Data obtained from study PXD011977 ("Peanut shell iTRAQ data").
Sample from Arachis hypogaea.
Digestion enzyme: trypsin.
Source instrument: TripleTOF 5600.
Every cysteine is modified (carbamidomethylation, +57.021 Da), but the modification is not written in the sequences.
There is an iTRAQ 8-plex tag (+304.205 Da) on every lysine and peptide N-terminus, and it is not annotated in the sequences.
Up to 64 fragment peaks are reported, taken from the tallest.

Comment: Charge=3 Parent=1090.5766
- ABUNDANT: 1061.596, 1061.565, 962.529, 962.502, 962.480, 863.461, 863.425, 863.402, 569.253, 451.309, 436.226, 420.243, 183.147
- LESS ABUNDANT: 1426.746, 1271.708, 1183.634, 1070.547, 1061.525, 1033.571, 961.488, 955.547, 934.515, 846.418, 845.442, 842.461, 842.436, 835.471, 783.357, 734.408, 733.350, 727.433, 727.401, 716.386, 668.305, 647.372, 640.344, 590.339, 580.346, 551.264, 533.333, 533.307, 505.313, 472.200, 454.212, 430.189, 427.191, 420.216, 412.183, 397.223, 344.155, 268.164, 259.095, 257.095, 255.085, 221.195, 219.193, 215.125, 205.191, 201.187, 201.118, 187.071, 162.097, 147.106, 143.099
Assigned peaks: 727.433 is y(3) +FEK | 842.461 is y(4) +D | 955.547 is y(5) +L | 1070.547 is y(6) +D | 1183.634 is y(7) +L | 1426.746 is y(10) +GGE | 420.243 is b(1) +D | 533.333 is b(2) +L | 590.339 is b(3) +G | 647.372 is b(4) +G | 734.408 is b(5) +S | 863.425 is b(6) +E | 962.502 is b(7) +V | 1061.565 is b(8) +V | 1271.708 is b(10) +PL | 716.386 is b(5)-H2O | 845.442 is b(6)-H2O | 934.515 is a(7) | 268.164 is internal-PLG
Assignment: DLGGSEVVPLGEGDVDGGELDLDFEK - 99%
Mods: only the fixed ones | Monoisotopic mass: 3268.6448 Da | Precursor mass error: +19.3 ppm | Share of listed intensity explained: 36% | Bond coverage: 15 of 25 | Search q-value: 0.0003 | Neutral mass: 3268.708 Da | Order taken from the database: P9-L10, G11-D16, G17-E19, F24-K26